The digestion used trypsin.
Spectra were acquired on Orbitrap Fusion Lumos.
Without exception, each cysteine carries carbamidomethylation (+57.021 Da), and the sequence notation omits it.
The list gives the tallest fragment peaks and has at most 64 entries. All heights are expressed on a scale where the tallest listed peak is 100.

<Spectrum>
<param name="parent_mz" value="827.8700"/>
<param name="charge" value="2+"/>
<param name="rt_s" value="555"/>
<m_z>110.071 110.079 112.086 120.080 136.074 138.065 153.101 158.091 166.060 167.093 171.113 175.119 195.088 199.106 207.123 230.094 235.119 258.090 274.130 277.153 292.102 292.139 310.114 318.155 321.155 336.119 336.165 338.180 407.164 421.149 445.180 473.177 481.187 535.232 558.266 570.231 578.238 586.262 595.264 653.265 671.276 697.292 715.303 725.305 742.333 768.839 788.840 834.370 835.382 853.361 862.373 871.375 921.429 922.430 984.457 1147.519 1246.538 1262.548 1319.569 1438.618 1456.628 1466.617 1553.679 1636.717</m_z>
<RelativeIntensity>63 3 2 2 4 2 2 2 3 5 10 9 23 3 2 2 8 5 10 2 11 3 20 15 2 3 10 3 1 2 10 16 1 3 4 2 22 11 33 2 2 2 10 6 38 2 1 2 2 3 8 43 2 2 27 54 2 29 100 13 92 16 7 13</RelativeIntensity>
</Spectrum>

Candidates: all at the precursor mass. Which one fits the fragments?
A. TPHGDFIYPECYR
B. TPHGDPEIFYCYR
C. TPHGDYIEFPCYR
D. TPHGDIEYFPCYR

C: TPHGDYIEFPCYR. The b and y ion matches total 9 for A, 10 for B, 14 for C and 11 for D.

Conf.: secure
Matched peaks: 175.119: y1, 338.180: y2, 595.264: y4, 742.333: y5, 871.375: y6, 984.457: y7, 1147.519: y8, 1262.548: y9, 1319.569: y10, 1456.628: y11, 1553.679: y12, 199.106: b2, 336.165: b3, 671.276: b6, 158.091: y1-NH3, 321.155: y2-NH3, 481.187: y3-NH3, 578.238: y4-NH3, 725.305: y5-NH3, 853.361: y6-H2O, 1438.618: y11-H2O, 318.155: b3-H2O, 653.265: b6-H2O, 171.113: a2, 167.093: internal-HG-CO, 195.088: internal-HG, 207.123: internal-PH-CO, 230.094: internal-PC-CO, 235.119: internal-PH, 258.090: internal-PC, 277.153: internal-YI, 292.139: internal-PHG, 310.114: internal-HGD, 336.119: internal-GDY, 407.164: internal-PHGD, 473.177: internal-HGDY, 570.231: internal-PHGDY, 110.071: H immonium, 112.086: R-NH3 immonium, 120.080: F immonium, 136.074: Y immonium